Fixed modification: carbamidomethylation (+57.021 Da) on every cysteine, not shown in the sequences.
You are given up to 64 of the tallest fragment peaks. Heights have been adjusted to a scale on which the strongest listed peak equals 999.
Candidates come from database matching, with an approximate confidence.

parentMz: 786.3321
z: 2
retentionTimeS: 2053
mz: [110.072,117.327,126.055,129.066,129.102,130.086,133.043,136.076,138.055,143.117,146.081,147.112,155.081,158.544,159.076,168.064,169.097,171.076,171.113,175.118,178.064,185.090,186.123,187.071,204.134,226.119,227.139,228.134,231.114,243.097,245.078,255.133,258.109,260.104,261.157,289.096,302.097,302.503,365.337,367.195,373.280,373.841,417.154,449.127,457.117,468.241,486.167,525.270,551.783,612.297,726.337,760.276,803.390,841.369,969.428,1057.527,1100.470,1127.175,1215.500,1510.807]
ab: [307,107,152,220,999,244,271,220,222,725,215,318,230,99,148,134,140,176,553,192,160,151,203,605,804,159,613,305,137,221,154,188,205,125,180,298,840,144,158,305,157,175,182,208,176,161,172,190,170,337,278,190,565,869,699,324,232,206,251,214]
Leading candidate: VAGEDMQDNSGTYGK
Confidence in the match: 99%
Could also be: nothing close
Modifications: none
Calculated monoisotopic mass: 1570.6570 Da
Explained intensity: 50%
Protein match: Protein kinase C delta type (PRKCD, Q05655)
Observed mass: 1570.650 Da
Order not shown by the fragments: V1-A2
Interpreted peaks: y1-H2O = 129.102, y8 = 841.369, internal GED = 302.097, y2 = 204.134, a2 = 143.117, y9 = 969.428, b2 = 171.113, y6 = 612.297, y1 = 147.112, b3 = 228.134, y3 = 367.195, y7 = 726.337, y11 = 1215.500, y1-NH3 = 130.086, y10 = 1100.470, Imm-Y = 136.076, internal AGE = 258.109, y2-H2O = 186.123, y5 = 525.270, y4 = 468.241

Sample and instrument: Sample source (organism): Homo sapiens. Experimental condition: material: colon mucosa biopsy (sigmoid); clinical group: ulcerative colitis (non-inflamed tissue); method: nanoLC C18, Q Exactive Plus, positive DDA, label-free. How were the ions fragmented? By HCD.